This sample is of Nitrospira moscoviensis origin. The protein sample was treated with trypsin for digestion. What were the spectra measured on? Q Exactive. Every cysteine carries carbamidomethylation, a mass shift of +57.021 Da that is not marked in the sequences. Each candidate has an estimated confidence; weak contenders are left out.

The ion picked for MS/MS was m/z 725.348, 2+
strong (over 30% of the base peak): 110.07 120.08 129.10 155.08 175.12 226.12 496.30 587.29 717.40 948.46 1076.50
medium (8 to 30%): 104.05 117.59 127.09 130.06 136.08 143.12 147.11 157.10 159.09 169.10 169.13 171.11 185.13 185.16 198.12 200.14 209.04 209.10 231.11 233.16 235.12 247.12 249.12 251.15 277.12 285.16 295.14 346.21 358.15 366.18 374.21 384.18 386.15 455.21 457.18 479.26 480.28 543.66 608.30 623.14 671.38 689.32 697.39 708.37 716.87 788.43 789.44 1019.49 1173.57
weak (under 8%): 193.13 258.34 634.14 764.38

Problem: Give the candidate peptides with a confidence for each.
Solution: EFPGACAPFVQAR 99%

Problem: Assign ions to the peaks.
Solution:
m/z 175.12: y1
m/z 374.21: y3
m/z 717.40: y6
m/z 788.43: y7
m/z 948.46: y8
m/z 1019.49: y9
m/z 1173.57: y11
m/z 587.29: y11++
m/z 277.12: b2
m/z 1076.50: b10
m/z 249.12: a2
m/z 226.12: internal-PGA
m/z 386.15: internal-PGAC
m/z 457.18: internal-PGACA
m/z 120.08: imm(F)

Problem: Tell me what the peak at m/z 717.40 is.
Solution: It is y6 at m/z 717.40: the last 6 residues (PFVQAR), charge 1+.